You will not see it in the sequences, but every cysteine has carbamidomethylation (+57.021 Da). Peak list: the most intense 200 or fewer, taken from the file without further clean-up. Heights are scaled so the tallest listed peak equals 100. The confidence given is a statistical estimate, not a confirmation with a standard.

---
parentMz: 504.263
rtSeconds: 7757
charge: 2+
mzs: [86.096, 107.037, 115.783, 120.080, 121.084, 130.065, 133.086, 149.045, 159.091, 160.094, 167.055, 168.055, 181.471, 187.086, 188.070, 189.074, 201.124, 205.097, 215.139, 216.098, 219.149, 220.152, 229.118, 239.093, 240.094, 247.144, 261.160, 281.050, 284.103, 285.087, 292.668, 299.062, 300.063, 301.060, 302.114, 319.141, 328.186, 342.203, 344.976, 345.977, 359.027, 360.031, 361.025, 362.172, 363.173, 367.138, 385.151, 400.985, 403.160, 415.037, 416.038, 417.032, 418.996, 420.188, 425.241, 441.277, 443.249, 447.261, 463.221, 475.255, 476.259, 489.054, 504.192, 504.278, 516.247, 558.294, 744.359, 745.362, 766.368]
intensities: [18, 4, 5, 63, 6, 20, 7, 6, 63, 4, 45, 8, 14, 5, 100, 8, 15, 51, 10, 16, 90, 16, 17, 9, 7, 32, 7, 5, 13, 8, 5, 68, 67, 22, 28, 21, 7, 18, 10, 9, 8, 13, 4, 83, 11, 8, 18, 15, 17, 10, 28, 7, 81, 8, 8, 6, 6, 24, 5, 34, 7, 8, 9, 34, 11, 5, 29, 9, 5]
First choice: FVDILTNW
Certainty: 0.99
Could also be: none in contention
Molecular formula: C49H70N10O13
Calculated mass: 1006.5124 Da
Cleavages seen: 6 of 7
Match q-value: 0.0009
Order taken from the database: F1-V2
Interpreted peaks: a2 219.149 | b3 362.172 | immonium W 159.091 | immonium F 120.080 | y1 205.097 | b4 475.255 | b2 247.144 | y6-NH3 744.359 | y2-NH3 302.114 | a4 447.261 | y2 319.141 | int. DIL 342.203 | immonium L/I 86.096 | int. DI 229.118 | y3-NH3 403.160 | int. TN 216.098 | a2 isotope 220.152 | int. DI-CO 201.124 | b3 isotope 363.173 | y4-NH3 516.247 | int. LT 215.139 | y6-NH3 isotope 745.362 | y3 420.188 | int. VDI 328.186 | b4 isotope 476.259 | int. DILT 443.249 | immonium F isotope 121.084 | y1-H2O 187.086 | immonium W isotope 160.094

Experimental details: The sample derives from Homo sapiens. Recorded for this sample: strain: HEK293T; material: cells; genotype: overexpression of FLAG-tagged LARS; extract: anti-FLAG affinity purification, in-gel digest of LARS band. The peptides come from proteins digested with trypsin. Instrument = Orbitrap Eclipse.